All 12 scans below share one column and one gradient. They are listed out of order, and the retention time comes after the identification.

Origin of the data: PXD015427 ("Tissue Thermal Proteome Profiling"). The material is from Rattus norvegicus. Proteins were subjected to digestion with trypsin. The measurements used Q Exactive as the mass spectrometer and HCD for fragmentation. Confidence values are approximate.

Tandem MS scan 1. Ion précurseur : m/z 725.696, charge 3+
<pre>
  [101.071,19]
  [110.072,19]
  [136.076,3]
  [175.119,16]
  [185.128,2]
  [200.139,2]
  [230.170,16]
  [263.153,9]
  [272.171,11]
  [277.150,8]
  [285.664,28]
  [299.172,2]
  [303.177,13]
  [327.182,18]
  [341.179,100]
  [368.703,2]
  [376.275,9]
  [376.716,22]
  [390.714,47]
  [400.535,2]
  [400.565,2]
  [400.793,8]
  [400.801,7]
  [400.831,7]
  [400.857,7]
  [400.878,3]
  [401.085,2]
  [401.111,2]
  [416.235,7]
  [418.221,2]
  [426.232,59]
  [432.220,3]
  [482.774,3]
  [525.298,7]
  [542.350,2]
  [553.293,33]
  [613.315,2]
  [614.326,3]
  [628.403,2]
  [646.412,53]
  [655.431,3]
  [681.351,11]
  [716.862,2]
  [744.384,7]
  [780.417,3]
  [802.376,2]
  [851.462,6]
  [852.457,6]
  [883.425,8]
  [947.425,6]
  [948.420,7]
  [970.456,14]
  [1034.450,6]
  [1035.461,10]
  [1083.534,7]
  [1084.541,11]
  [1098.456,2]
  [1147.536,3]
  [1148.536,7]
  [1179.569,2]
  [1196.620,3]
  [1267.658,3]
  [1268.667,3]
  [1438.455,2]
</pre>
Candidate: (tmt)-EGHQVALLSGEM(ox)M(ox)VEQR
Certainty: 99%
Matched peaks: 341.179 [b4(2+)] | 426.232 [b6(2+)] | 390.714 [b5(2+)] | 553.293 [b3] | 110.072 [immonium H] | 101.071 [immonium Q] | 175.119 [y1] | 230.170 [whole tag] | 303.177 [y2] | 681.351 [b4] | 277.150 [b3(2+)] | 525.298 [a3] | 416.235 [b2] | 1034.450 [y9-CH4SO] | 947.425 [y8-CH4SO] | 851.462 [b6] | 482.774 [b7(2+)] | 780.417 [b5] | 1147.536 [y10-CH4SO] | 614.326 [y5-CH4SO] | 432.220 [y3] | 185.128 [int AL] | 1098.456 [y9] | 299.172 [int QVA]
Retention time: 34.0 min

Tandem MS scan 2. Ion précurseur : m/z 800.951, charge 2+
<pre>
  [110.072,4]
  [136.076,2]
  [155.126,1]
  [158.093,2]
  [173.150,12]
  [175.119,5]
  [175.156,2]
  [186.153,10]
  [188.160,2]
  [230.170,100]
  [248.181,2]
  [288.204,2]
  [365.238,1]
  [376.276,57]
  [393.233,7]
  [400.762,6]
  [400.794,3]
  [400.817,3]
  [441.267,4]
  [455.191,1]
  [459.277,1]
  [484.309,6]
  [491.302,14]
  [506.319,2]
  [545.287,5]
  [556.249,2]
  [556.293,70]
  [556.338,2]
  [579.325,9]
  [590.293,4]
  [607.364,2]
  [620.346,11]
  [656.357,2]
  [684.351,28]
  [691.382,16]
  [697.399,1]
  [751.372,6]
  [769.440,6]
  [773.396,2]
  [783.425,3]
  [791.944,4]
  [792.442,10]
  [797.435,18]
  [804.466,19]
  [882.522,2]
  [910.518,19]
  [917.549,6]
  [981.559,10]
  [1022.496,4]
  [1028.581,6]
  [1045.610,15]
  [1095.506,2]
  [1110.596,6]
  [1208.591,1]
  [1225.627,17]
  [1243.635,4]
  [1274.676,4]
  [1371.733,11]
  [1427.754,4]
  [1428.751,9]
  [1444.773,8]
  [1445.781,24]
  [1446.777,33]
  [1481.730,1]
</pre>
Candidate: (tmt)-PNDQILAEDK(tmt)
Certainty: 90%
Alternatives: (tmt)-TTTSAIIVHC(cam)LR (5%)
Matched peaks for the leading candidate: 230.170 [whole tag] | 556.293 [b3] | 376.276 [y1] | 684.351 [b4] | 804.466 [y5] | 910.518 [b6] | 797.435 [b5] | 1225.627 [b9] | 691.382 [y4] | 1045.610 [y7] | 491.302 [y2] | 620.346 [y3] | 981.559 [b7] | 792.442 [p-NH3(2+)] | 917.549 [y6] | 1110.596 [b8] | 769.440 [a5] | 1028.581 [y7-NH3] | 791.944 [p-H2O(2+)] | 441.267 [b2] | 1274.676 [y9] | 882.522 [a6] | 656.357 [a4] | 459.277 [y6(2+)] | 1208.591 [b9-NH3]
Retention time: 38.6 min

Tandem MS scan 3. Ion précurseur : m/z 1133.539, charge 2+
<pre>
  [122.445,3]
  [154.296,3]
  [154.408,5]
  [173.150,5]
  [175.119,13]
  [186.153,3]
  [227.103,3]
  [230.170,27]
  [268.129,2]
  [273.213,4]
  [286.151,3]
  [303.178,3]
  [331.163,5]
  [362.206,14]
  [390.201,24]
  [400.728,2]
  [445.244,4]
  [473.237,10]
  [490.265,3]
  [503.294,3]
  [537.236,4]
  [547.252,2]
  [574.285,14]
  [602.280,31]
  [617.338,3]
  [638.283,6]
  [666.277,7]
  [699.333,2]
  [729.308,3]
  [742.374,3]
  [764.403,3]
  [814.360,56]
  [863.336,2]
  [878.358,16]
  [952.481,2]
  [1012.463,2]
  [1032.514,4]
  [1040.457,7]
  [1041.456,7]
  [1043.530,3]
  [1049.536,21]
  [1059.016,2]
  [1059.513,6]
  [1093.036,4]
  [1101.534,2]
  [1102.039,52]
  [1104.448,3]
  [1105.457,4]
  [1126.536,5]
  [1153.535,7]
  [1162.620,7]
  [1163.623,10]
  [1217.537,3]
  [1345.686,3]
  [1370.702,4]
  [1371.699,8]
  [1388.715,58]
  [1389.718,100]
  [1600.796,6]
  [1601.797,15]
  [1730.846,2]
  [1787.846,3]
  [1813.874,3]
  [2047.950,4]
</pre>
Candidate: (tmt)-C(cam)M(ox)EPDPEIPSTFNSLQR
Certainty: 99%
Matched peaks: 1388.715 [y12] | 814.360 [b5-CH4SO] | 602.280 [b3-CH4SO] | 230.170 [whole tag] | 390.201 [b1] | 1049.536 [y9] | 878.358 [b5] | 362.206 [a1] | 175.119 [y1] | 473.237 [b2-CH4SO] | 1163.623 [y10+i] | 1371.699 [y12-NH3] | 1041.456 [b7-CH4SO+i] | 666.277 [b3] | 1162.620 [y10] | 1040.457 [b7-CH4SO] | 1153.535 [b8-CH4SO] | 1600.796 [y14] | 638.283 [a3] | 1105.457 [b7+i] | 1370.702 [y12-H2O] | 537.236 [b2] | 1032.514 [y9-NH3] | 1104.448 [b7] | 503.294 [y4] | 1217.537 [b8] | 286.151 [y2-NH3] | 764.403 [y6] | 303.178 [y2] | 617.338 [y5] | 699.333 [b4-CH4SO] | 1101.534 [p-CH4SO(2+)] | 547.252 [int PSTFN] | 952.481 [y8]
Retention time: 45.5 min

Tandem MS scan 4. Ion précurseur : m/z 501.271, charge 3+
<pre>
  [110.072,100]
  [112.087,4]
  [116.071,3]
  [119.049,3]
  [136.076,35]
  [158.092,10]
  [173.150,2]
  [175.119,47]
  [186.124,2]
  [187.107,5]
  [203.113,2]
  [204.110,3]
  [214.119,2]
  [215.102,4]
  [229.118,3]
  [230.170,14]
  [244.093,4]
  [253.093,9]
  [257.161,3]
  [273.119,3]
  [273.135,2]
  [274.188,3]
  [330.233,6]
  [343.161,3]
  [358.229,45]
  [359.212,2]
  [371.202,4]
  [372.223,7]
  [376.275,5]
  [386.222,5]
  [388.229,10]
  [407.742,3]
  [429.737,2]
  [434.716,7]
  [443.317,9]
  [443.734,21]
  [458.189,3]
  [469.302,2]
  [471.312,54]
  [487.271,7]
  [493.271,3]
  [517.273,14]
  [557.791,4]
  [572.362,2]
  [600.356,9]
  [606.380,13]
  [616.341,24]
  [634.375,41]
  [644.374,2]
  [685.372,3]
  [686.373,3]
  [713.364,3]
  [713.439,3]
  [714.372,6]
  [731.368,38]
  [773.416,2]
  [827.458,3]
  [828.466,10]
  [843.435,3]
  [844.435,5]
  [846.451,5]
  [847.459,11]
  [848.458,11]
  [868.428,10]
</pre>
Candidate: (tmt)-QLYHDVENVR
Certainty: 99%
Matched peaks: 110.072 [immonium H] | 471.312 [b2] | 175.119 [y1] | 358.229 [b1] | 634.375 [b3] | 731.368 [y6] | 136.076 [immonium Y] | 616.341 [y5] | 443.734 [b5(2+)] | 517.273 [y4] | 230.170 [whole tag] | 606.380 [a3] | 868.428 [y7] | 158.092 [y1-NH3] | 388.229 [y3] | 253.093 [int HD] | 443.317 [a2] | 434.716 [y7(2+)] | 330.233 [a1] | 386.222 [b4(2+)] | 187.107 [int DV-CO] | 112.087 [immonium R-NH3] | 215.102 [int DV] | 244.093 [int EN] | 557.791 [b7(2+)] | 371.202 [y3-NH3] | 713.364 [y6-H2O] | 343.161 [int VEN] | 257.161 [y2-NH3] | 274.188 [y2] | 493.271 [b6(2+)] | 229.118 [int VE] | 458.189 [int DVEN] | 186.124 [int NV-CO] | 214.119 [int NV]
Retention time: 31.4 min

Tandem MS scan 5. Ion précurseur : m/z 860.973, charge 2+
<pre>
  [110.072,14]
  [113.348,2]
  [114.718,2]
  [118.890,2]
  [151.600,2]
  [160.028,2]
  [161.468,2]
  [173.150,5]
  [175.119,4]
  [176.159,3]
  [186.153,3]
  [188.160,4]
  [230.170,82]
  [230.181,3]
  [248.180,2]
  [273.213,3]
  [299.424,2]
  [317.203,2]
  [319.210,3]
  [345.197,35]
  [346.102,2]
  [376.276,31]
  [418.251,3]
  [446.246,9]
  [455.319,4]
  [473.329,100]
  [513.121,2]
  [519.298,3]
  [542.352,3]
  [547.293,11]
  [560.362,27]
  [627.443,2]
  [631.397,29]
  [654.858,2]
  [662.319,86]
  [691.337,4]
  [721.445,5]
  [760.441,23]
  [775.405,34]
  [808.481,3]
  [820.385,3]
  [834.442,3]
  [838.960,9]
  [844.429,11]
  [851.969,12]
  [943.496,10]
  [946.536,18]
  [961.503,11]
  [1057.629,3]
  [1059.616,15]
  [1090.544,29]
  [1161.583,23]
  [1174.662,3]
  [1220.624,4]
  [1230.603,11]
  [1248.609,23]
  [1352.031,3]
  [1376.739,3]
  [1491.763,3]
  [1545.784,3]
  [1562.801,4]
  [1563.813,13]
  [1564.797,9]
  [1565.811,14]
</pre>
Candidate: (tmt)-DTTDLSVEASPK(tmt)
Certainty: 99%
Matched peaks: 473.329 [y2] | 662.319 [b4] | 230.170 [whole tag] | 345.197 [b1] | 775.405 [b5] | 376.276 [y1] | 1090.544 [b8] | 631.397 [y4] | 560.362 [y3] | 760.441 [y5] | 1248.609 [b10] | 1161.583 [b9] | 946.536 [y7] | 1059.616 [y8] | 851.969 [p-H2O(2+)] | 961.503 [b7] | 547.293 [b3] | 1230.603 [b10-H2O] | 844.429 [b6-H2O] | 943.496 [b7-H2O] | 446.246 [b2] | 455.319 [y2-H2O] | 1220.624 [a10] | 519.298 [a3] | 1376.739 [y11] | 418.251 [a2] | 542.352 [y3-H2O] | 1174.662 [y9] | 317.203 [a1]
Retention time: 36.8 min

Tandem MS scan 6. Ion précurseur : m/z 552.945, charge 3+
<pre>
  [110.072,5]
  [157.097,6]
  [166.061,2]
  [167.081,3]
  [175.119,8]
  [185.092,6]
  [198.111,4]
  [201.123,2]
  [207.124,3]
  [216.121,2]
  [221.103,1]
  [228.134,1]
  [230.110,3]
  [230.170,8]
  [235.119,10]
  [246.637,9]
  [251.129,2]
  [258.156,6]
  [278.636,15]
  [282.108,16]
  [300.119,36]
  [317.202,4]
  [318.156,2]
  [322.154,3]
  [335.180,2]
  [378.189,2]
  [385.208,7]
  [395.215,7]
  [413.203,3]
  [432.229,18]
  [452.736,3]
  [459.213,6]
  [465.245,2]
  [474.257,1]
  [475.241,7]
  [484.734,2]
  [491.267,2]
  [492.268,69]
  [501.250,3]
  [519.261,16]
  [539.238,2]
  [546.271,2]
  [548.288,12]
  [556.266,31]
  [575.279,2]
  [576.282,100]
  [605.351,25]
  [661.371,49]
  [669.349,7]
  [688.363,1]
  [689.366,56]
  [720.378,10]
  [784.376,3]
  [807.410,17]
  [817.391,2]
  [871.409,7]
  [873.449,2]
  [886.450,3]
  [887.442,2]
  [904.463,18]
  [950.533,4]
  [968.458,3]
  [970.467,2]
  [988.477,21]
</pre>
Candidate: (tmt)-SDSGLPSDIPHM(ox)R
Certainty: 99%
Matched peaks: 576.282 [b4] | 492.268 [y4-CH4SO] | 689.366 [b5] | 661.371 [a5] | 300.119 [int PSD] | 556.266 [y4] | 605.351 [y5-CH4SO] | 988.477 [b8] | 432.229 [b2] | 904.463 [y8-CH4SO] | 807.410 [y7-CH4SO] | 282.108 [int PSD-H2O] | 519.261 [b3] | 278.636 [y4(2+)] | 548.288 [a4] | 720.378 [y6-CH4SO] | 235.119 [int PH] | 246.637 [y4-CH4SO(2+)] | 175.119 [y1] | 230.170 [whole tag] | 395.215 [y3-CH4SO] | 669.349 [y5] | 871.409 [y7] | 157.097 [int PS-CO] | 185.092 [int PS] | 459.213 [y3] | 258.156 [y2-CH4SO] | 110.072 [immonium H] | 198.111 [y3-CH4SO(2+)] | 317.202 [b1] | 207.124 [int PH-CO] | 167.081 [int PS-H2O] | 501.250 [b3-H2O] | 322.154 [y2] | 413.203 [int LPSD] | 784.376 [y6] | 230.110 [y3(2+)] | 452.736 [y8-CH4SO(2+)] | 968.458 [y8] | 484.734 [y8(2+)] | 491.267 [a3] | 539.238 [y4-NH3] | 335.180 [y5(2+)] | 873.449 [b7] | 970.467 [b8-H2O]
Retention time: 30.0 min

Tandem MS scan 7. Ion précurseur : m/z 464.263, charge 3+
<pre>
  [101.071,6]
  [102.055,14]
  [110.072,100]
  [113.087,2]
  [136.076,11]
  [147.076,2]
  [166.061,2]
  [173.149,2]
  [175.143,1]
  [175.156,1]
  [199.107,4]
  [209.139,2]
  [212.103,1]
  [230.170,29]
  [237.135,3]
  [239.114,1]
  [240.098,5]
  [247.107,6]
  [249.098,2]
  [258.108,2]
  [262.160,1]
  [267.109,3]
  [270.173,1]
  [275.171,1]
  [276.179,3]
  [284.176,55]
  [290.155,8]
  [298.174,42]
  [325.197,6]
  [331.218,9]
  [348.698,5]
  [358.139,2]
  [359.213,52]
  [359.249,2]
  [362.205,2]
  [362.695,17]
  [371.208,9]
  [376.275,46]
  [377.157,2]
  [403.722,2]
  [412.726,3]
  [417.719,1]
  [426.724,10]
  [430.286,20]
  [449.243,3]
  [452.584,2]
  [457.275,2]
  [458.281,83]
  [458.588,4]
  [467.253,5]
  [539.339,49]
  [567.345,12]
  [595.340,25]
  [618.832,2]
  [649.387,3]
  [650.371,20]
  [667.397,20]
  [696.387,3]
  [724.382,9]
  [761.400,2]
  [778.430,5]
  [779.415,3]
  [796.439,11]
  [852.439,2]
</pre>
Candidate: (tmt)-EVHEQYK(tmt)
Certainty: 99%
Matched peaks: 110.072 [immonium H] | 458.281 [b2] | 359.213 [b1] | 539.339 [y2] | 376.275 [y1] | 298.174 [b3(2+)] | 230.170 [whole tag] | 595.340 [b3] | 430.286 [a2] | 650.371 [y3-NH3] | 667.397 [y3] | 362.695 [b4(2+)] | 102.055 [immonium E] | 567.345 [a3] | 136.076 [immonium Y] | 796.439 [y4] | 426.724 [b5(2+)] | 724.382 [b4] | 331.218 [a1] | 101.071 [immonium Q] | 240.098 [int EQ-H2O] | 778.430 [y4-H2O] | 467.253 [y5(2+)] | 458.588 [p-NH3(3+)] | 267.109 [int HE] | 237.135 [int VH] | 649.387 [y3-H2O] | 696.387 [a4] | 779.415 [y4-NH3] | 258.108 [int EQ] | 209.139 [int VH-CO] | 852.439 [b5] | 249.098 [int HE-H2O] | 359.249 [y1-NH3] | 239.114 [int HE-CO] | 417.719 [b5-H2O(2+)] | 270.173 [y2(2+)]
Retention time: 21.5 min

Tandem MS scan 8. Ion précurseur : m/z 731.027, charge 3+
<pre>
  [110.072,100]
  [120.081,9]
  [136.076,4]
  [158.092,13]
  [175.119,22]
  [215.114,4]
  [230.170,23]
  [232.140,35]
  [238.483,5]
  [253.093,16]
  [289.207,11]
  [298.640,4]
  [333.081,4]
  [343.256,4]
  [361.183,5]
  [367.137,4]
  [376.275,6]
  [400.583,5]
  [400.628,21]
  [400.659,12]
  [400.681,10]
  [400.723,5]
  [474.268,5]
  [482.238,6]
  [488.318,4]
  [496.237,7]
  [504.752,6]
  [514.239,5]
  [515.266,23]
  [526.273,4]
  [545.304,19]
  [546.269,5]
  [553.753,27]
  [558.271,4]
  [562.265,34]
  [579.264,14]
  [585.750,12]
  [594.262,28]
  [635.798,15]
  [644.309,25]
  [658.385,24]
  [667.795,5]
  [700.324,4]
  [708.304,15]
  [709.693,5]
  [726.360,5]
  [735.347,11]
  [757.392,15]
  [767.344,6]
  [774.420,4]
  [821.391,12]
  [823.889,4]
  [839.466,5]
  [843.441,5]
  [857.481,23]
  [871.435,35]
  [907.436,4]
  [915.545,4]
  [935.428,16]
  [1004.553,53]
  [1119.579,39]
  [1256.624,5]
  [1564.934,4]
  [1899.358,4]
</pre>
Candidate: (tmt)-SM(ox)DELNHDFQALALEGR
Certainty: 99%
Matched peaks: 110.072 [immonium H] | 1004.553 [y9] | 1119.579 [y10] | 871.435 [b6-CH4SO] | 232.140 [y2] | 594.262 [b8(2+)] | 644.309 [b4-CH4SO] | 658.385 [y6] | 857.481 [y8] | 230.170 [whole tag] | 515.266 [b3-CH4SO] | 175.119 [y1] | 545.304 [y5] | 935.428 [b6] | 253.093 [int HD] | 708.304 [b4] | 757.392 [b5-CH4SO] | 579.264 [b3] | 158.092 [y1-NH3] | 821.391 [b5] | 585.750 [b8-NH3(2+)] | 289.207 [a1] | 120.081 [immonium F] | 767.344 [b11(2+)] | 667.795 [b9(2+)] | 1256.624 [y11] | 474.268 [y4] | 361.183 [y3] | 839.466 [y8-H2O] | 709.693 [p-CH4SO(3+)] | 215.114 [y2-NH3] | 367.137 [int NHD] | 823.889 [b12(2+)] | 907.436 [b14-NH3(2+)]
Retention time: 48.4 min

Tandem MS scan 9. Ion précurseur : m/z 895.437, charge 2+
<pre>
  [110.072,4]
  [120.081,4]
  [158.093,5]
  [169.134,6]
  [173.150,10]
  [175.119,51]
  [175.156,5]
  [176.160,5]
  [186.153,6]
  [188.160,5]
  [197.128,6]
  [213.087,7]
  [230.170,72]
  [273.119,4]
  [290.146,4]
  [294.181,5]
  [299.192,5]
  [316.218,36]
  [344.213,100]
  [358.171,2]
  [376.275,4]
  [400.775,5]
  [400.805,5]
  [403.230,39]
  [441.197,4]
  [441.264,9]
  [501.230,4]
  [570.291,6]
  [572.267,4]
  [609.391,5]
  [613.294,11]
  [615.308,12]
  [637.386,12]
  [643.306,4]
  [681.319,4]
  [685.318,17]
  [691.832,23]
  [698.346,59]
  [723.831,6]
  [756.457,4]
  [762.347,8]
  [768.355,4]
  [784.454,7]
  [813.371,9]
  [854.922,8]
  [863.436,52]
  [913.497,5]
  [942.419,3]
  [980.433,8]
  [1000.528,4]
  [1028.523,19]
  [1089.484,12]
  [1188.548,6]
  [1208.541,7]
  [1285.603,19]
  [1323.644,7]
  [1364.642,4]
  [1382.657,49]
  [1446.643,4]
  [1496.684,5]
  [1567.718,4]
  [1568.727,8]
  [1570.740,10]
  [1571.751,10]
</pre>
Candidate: (tmt)-NPPVFEDM(ox)PDIDR
Certainty: 99%
Matched peaks: 344.213 [b1] | 230.170 [whole tag] | 698.346 [y6-CH4SO] | 863.436 [p-CH4SO(2+)] | 175.119 [y1] | 1382.657 [y12-CH4SO] | 403.230 [y3] | 316.218 [a1] | 691.832 [y12-CH4SO(2+)] | 1028.523 [b7] | 1285.603 [y11-CH4SO] | 685.318 [int PPVFED] | 1089.484 [y9-CH4SO] | 637.386 [b4] | 615.308 [y5] | 441.264 [b2] | 813.371 [y7-CH4SO] | 762.347 [y6] | 784.454 [b5] | 1323.644 [b10-CH4SO] | 1188.548 [y10-CH4SO] | 723.831 [y12(2+)] | 570.291 [int PPVFE] | 294.181 [int PPV] | 609.391 [a4] | 158.093 [y1-NH3] | 913.497 [b6] | 290.146 [y2] | 120.081 [immonium F] | 1446.643 [y12] | 1000.528 [a7] | 273.119 [y2-NH3] | 441.197 [int PDID] | 501.230 [y4-NH3] | 756.457 [a5] | 942.419 [y8-CH4SO]
Retention time: 41.3 min

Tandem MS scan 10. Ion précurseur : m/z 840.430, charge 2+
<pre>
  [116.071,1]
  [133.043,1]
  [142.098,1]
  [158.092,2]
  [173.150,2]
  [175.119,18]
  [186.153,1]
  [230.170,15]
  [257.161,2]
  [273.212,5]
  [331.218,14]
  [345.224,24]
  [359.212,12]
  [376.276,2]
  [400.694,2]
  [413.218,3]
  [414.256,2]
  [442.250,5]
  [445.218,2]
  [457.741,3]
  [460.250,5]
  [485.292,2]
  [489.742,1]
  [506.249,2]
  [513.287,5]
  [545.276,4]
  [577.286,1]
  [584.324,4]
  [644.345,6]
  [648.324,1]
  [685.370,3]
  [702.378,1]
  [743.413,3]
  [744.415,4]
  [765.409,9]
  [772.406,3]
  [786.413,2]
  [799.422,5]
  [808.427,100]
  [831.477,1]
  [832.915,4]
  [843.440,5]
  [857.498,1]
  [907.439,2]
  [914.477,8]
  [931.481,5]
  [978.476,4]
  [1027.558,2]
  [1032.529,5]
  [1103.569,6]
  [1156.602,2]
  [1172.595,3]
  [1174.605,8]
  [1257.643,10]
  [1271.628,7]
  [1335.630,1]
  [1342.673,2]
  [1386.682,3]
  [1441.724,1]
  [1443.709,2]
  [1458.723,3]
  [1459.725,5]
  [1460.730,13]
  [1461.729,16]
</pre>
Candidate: (tmt)-EM(ox)AATSAAIEDAVR
Certainty: 99%
Matched peaks: 808.427 [p-CH4SO(2+)] | 345.224 [y3] | 175.119 [y1] | 230.170 [whole tag] | 331.218 [a1] | 359.212 [b1] | 1257.643 [y13-CH4SO] | 914.477 [b8-CH4SO] | 1174.605 [y12] | 1271.628 [b11-CH4SO] | 1103.569 [y11] | 931.481 [y9] | 513.287 [b3-CH4SO] | 442.250 [b2-CH4SO] | 460.250 [y4] | 1032.529 [y10] | 843.440 [b7-CH4SO] | 584.324 [b4-CH4SO] | 978.476 [b8] | 685.370 [b5-CH4SO] | 772.406 [b6-CH4SO] | 1027.558 [b9-CH4SO] | 257.161 [y2-NH3] | 158.092 [y1-NH3] | 1156.602 [y12-H2O] | 1342.673 [b12-CH4SO] | 907.439 [b7] | 506.249 [b2] | 1335.630 [b11] | 577.286 [b3] | 648.324 [b4] | 702.378 [y6]
Retention time: 37.4 min

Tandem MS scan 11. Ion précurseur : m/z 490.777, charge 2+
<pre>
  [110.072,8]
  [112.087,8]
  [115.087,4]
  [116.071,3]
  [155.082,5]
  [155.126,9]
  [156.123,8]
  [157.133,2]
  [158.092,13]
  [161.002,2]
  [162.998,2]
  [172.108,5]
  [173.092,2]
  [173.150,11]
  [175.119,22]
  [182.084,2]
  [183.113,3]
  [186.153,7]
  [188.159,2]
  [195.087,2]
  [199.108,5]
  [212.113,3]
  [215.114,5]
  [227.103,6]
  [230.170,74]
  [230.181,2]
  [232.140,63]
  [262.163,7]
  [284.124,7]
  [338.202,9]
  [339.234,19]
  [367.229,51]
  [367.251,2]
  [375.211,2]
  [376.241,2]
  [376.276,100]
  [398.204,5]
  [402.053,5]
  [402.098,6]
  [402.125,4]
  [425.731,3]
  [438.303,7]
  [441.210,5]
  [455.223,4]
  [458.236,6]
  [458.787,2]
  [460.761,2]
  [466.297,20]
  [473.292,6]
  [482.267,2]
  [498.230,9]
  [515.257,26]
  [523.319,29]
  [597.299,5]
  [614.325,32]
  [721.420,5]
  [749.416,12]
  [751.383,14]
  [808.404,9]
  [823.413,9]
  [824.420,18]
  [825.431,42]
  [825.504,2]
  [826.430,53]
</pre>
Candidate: (tmt)-HVGPEGR
Certainty: 95%
Matched peaks: 230.170 [whole tag] | 232.140 [y2] | 367.229 [b1] | 614.325 [y6] | 523.319 [b3] | 515.257 [y5] | 175.119 [y1] | 466.297 [b2] | 339.234 [a1] | 158.092 [y1-NH3] | 749.416 [b5] | 498.230 [y5-NH3] | 110.072 [immonium H] | 112.087 [immonium R-NH3] | 438.303 [a2] | 284.124 [int GPE] | 227.103 [int PE] | 458.236 [y4] | 441.210 [y4-NH3] | 721.420 [a5] | 597.299 [y6-NH3] | 155.082 [int GP] | 199.108 [int PE-CO] | 215.114 [y2-NH3] | 375.211 [b5(2+)] | 482.267 [p-NH3(2+)]
Retention time: 15.0 min

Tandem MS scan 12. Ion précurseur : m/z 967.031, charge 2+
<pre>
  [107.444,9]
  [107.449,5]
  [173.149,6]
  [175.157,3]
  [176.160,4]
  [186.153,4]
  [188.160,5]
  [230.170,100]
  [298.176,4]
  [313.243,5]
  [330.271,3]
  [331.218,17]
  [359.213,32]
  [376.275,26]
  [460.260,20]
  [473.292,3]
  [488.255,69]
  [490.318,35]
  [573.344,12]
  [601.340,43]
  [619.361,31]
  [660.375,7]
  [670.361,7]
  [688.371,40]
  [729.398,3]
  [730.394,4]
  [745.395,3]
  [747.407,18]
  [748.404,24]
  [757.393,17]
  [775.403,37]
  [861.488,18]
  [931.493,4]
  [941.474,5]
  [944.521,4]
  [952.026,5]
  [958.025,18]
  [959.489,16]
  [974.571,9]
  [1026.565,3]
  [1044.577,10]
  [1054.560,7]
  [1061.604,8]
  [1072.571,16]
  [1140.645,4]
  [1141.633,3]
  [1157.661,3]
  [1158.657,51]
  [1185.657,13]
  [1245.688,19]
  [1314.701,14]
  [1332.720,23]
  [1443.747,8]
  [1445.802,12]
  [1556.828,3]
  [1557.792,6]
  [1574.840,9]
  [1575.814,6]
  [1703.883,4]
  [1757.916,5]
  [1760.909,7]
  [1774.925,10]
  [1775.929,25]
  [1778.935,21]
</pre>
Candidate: (tmt)-EELSSPSLLEENK(tmt)
Certainty: 99%
Matched peaks: 230.170 [whole tag] | 488.255 [b2] | 1158.657 [y8] | 601.340 [b3] | 688.371 [b4] | 775.403 [b5] | 490.318 [y2] | 359.213 [b1] | 619.361 [y3] | 376.275 [y1] | 748.404 [y4] | 1332.720 [y10] | 460.260 [a2] | 1245.688 [y9] | 958.025 [p-H2O(2+)] | 747.407 [a5] | 861.488 [y5] | 331.218 [a1] | 757.393 [b5-H2O] | 959.489 [b7] | 1072.571 [b8] | 1314.701 [b10] | 1185.657 [b9] | 573.344 [a3] | 1445.802 [y11] | 1044.577 [y7-NH3] | 1574.840 [y12] | 974.571 [y6] | 1061.604 [y7] | 1443.747 [b11] | 670.361 [b4-H2O] | 1054.560 [b8-H2O] | 660.375 [a4] | 1557.792 [b12] | 941.474 [b7-H2O] | 1140.645 [y8-H2O] | 931.493 [a7] | 298.176 [int PSL] | 730.394 [y4-H2O] | 473.292 [y2-NH3] | 1157.661 [a9] | 1556.828 [y12-H2O] | 1141.633 [y8-NH3]
Retention time: 46.0 min